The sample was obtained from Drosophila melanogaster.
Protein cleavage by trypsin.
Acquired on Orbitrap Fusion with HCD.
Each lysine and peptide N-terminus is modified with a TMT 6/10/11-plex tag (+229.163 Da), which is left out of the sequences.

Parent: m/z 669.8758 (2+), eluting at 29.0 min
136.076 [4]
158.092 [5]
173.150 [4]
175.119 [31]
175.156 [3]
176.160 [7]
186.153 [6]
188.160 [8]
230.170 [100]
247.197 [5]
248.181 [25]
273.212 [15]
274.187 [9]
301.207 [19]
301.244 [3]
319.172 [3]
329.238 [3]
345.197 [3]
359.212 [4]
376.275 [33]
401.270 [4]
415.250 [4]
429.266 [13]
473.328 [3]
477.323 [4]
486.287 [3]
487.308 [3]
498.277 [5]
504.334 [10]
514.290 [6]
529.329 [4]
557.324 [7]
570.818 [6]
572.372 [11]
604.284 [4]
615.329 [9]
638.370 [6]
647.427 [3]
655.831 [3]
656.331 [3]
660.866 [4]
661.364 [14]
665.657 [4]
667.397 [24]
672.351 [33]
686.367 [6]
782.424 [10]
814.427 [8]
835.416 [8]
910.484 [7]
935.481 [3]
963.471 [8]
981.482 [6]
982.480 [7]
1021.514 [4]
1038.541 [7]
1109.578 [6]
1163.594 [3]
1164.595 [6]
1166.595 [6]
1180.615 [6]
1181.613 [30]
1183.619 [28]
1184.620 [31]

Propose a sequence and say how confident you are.
AQQDYQK (prob. 99%)

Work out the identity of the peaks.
[(376.275, "y1"), (504.334, "y2"), (667.397, "y3"), (782.424, "y4"), (910.484, "y5"), (1038.541, "y6"), (301.207, "b1"), (429.266, "b2"), (557.324, "b3"), (672.351, "b4"), (835.416, "b5"), (963.471, "b6"), (487.308, "y2-NH3"), (1021.514, "y6-NH3"), (273.212, "a1"), (401.270, "a2"), (529.329, "a3"), (935.481, "a6"), (660.866, "precursor-H2O²⁺"), (661.364, "precursor-NH3²⁺"), (136.076, "Y immonium"), (230.170, "whole tag")]

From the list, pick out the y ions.
y1, y2, y3, y4, y5 and y6.

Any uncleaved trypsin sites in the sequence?
There are none.

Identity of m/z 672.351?
m/z 672.351: b4, the first 4 residues (AQQD), charge 1+.

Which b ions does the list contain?
b1, b2, b3, b4, b5 and b6.